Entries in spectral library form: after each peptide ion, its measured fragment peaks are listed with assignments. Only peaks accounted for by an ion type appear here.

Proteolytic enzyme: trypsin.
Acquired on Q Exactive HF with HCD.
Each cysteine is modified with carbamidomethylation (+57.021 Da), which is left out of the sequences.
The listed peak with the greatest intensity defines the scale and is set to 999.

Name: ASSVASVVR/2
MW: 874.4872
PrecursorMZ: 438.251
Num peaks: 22
158.092 77 y1-17
159.076 108 b2
159.113 265 internal SV-28
169.097 70 internal SV-18
171.113 17 internal VA
175.071 17 internal SS
175.119 321 y1
187.107 117 internal SV
228.098 230 b3-18
240.134 119 internal SVA-18
246.107 41 b3
257.160 100 y2-17
258.143 74 internal SVA
274.187 56 y2
327.165 46 b4-18
373.255 61 y3
460.287 366 y4
513.315 44 y5-18
531.324 999 y5
630.394 208 y6
717.425 389 y7
804.456 47 y8
Confidence in the match: firm